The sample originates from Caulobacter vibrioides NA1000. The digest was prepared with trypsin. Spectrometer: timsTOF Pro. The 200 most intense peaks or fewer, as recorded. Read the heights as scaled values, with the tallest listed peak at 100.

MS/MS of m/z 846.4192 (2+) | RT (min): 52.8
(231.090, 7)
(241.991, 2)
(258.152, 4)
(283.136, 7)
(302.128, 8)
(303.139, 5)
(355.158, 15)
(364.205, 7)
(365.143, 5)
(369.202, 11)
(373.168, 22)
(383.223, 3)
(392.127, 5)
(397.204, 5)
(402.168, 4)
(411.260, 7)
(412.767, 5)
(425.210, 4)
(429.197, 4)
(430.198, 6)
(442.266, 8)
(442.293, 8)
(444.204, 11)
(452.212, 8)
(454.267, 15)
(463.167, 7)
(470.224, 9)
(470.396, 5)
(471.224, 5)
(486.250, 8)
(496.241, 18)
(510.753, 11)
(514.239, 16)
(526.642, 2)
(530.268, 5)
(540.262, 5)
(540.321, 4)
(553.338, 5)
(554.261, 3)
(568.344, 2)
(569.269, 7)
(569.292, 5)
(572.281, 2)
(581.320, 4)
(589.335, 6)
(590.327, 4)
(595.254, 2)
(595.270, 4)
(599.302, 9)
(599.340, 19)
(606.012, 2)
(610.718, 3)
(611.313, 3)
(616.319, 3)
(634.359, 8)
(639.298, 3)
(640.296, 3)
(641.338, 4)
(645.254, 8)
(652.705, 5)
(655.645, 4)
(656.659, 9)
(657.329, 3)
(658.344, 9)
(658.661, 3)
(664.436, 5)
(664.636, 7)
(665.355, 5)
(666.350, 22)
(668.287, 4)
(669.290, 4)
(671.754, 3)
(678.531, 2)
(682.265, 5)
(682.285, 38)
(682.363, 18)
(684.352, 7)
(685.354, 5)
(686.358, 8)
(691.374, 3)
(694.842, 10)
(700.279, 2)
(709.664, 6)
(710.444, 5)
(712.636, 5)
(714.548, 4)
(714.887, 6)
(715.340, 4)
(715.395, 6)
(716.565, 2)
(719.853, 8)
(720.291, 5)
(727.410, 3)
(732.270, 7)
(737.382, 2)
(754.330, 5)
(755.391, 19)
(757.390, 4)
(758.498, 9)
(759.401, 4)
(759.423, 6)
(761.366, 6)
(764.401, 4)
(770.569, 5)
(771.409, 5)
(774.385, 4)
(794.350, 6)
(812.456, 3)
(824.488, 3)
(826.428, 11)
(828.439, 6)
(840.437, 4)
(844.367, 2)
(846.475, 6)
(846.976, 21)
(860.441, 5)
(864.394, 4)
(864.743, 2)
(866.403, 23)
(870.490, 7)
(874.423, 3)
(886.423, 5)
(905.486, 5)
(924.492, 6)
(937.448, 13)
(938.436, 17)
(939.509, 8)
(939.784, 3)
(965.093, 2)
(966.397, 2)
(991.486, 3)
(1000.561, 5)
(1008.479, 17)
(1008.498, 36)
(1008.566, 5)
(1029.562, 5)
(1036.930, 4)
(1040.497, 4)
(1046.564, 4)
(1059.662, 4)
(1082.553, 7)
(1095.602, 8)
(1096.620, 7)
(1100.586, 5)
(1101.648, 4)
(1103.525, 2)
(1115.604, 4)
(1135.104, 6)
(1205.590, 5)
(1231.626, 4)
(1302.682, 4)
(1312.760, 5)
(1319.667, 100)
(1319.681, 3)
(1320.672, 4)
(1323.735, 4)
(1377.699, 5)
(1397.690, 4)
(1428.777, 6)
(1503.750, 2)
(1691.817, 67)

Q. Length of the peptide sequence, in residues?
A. The peptide is 17 residues long.

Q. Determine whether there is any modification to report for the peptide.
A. No, there is none to report.

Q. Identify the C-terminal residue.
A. Lysine [K].

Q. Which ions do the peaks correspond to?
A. 595.254: y5, 682.285: y6, 866.403: y8, 937.448: y9, 1008.479: y10, 1319.667: y13, 761.366: y15++, 373.168: b4, 470.224: b5, 684.352: b7, 755.391: b8, 826.428: b9, 939.509: b10, 1205.590: y12-NH3, 355.158: b4-H2O, 452.212: b5-H2O, 666.350: b7-H2O, 737.382: b8-H2O, 1691.817: prec, 454.267: int PTLAA, 471.224: b5 13C, 685.354: b7 13C, 1320.672: y13 13C

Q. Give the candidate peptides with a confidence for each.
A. AVSDPTLAALASDMMAK
Estimated probability: 99%

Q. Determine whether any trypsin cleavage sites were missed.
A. There are none.